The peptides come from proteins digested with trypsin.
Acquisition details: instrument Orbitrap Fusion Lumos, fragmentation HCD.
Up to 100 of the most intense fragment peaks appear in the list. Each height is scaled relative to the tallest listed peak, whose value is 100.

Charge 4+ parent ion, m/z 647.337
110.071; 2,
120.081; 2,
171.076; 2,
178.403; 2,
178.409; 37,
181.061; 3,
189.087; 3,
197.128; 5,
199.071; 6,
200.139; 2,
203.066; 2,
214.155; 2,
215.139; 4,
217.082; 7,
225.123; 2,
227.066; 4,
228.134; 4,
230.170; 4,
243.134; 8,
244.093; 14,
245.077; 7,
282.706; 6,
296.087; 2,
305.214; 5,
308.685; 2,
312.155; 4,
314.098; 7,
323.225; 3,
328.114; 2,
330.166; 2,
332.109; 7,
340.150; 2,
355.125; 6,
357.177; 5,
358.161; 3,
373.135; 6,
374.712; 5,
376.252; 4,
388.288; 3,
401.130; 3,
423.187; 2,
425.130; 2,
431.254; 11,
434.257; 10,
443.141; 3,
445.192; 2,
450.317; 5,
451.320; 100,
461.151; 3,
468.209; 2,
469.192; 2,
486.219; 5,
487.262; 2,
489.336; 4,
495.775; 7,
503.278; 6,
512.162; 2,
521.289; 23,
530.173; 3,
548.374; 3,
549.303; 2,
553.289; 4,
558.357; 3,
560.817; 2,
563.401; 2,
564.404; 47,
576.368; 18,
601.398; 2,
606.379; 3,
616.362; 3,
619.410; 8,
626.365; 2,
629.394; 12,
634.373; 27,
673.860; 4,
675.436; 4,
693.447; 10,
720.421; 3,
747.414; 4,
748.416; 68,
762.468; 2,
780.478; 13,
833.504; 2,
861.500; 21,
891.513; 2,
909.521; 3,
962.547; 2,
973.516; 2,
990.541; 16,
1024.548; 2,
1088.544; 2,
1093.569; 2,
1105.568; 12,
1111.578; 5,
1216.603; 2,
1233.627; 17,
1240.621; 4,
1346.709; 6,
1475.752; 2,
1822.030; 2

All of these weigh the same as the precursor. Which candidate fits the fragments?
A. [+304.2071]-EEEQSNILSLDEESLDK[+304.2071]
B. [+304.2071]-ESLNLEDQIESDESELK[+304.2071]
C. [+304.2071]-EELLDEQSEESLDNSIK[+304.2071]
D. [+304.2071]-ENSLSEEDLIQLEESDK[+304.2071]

Final answer: B, [+304.2071]-ESLNLEDQIESDESELK[+304.2071]. The b and y ion matches total 3 for A, 19 for B, 4 for C and 5 for D.

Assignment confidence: almost certain, 99%
Fragment matches: 451.32 (y1), 748.42 (b4), 564.40 (y2), 634.37 (b3), 521.29 (b2), 861.50 (b5), 1233.63 (b8), 990.54 (b6), 244.09 (internal DQ), 780.48 (y4), 1105.57 (b7), 434.26 (b1), 693.45 (y3), 243.13 (internal LE), 217.08 (internal ES), 332.11 (internal ESD), 314.10 (internal ESD-18), 245.08 (internal ED), 199.07 (internal ES-18), 282.71 (y2^2), 503.28 (b2-18), 373.14 (internal EDQ), 1346.71 (b9), 355.13 (internal EDQ-18), 1111.58 (y7), 305.21 (intact tag), 357.18 (internal NLE), 486.22 (internal LEDQ), 1240.62 (y8), 215.14 (internal LE-28), 227.07 (internal ED-18), 312.16 (internal IES-18), 228.13 (internal LN), 675.44 (y3-18), 616.36 (b3-18), 720.42 (a4), 909.52 (y5), 189.09 (internal ES-28), 606.38 (a3), 461.15 (internal ESDE), 358.16 (internal LED), 203.07 (internal SD), 1475.75 (b10), 340.15 (internal LED-18), 200.14 (internal LN-28), 973.52 (b6-17), 1216.60 (b8-17), 762.47 (y4-18), 1093.57 (y7-18), 891.51 (y5-18), 1024.55 (y6), 1088.54 (b7-17), 445.19 (internal IESD), 833.50 (a5), 225.12 (internal LE-18), 962.55 (a6), 330.17 (internal IES)